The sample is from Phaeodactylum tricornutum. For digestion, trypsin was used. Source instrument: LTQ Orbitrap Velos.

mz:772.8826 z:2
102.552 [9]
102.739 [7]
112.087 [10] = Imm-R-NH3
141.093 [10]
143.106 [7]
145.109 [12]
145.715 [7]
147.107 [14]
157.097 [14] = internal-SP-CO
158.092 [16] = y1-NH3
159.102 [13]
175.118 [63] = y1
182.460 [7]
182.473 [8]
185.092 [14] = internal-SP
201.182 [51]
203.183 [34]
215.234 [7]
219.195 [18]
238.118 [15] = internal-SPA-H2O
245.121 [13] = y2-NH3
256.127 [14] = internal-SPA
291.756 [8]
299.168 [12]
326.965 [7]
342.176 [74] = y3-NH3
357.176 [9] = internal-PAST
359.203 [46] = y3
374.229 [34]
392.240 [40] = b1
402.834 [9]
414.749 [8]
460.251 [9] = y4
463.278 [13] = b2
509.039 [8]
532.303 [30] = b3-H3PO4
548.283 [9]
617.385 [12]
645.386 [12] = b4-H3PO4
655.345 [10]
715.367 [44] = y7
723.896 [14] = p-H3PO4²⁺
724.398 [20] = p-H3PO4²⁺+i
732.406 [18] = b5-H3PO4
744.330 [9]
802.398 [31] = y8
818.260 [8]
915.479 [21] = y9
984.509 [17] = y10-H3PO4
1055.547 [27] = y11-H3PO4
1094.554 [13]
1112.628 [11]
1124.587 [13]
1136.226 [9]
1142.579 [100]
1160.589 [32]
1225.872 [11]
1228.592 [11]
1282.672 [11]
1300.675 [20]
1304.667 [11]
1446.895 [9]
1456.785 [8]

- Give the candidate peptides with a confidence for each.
  1) [iTRAQ8plex]-SAS[Phospho]ISPASTPSR [99%]

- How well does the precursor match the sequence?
  The computed m/z is 772.8848; the error is therefore -2.8 ppm.

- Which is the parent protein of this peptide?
  Uncharacterized protein (PTTT1_LOCUS33572, A0A8J9SAB1), residues 20 to 31.